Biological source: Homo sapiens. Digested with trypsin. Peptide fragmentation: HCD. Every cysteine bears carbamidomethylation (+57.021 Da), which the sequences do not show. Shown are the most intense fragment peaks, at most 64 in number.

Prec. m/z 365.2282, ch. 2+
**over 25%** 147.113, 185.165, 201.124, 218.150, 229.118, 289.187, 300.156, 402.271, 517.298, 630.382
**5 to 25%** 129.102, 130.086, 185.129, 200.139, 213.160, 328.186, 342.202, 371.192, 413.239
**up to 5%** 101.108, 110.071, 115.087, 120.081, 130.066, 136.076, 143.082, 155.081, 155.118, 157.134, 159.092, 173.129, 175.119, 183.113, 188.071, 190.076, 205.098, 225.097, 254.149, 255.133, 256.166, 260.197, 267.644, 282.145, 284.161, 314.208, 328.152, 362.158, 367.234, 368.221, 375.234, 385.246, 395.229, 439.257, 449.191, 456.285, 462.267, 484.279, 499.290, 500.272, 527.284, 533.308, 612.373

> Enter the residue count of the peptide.
7 amino acid residues.

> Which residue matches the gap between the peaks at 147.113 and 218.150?
The peaks are 71.037 apart, matching alanine (A) with residue mass 71.037.

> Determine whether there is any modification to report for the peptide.
The answer is no.

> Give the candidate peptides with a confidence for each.
VLDLAAK
Match confidence: firm, 99%

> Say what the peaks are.
517.298 → y5
185.165 → a2
630.382 → y6
218.150 → y2
229.118 → int. LD
289.187 → y3
300.156 → int. DLA
147.113 → y1
402.271 → y4
201.124 → y2-NH3
342.202 → int. LDL
129.102 → y1-H2O
213.160 → b2
371.192 → int. DLAA
413.239 → int. LDLA
130.086 → y1-NH3
200.139 → y2-H2O
185.129 → int. LA
328.186 → b3
256.166 → int. LAA
499.290 → y5-H2O
500.272 → y5-NH3
143.082 → int. AA
157.134 → int. LA-CO
385.246 → y4-NH3
101.108 → Imm-K
612.373 → y6-H2O
115.087 → int. AA-CO

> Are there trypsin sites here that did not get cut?
Count: 0.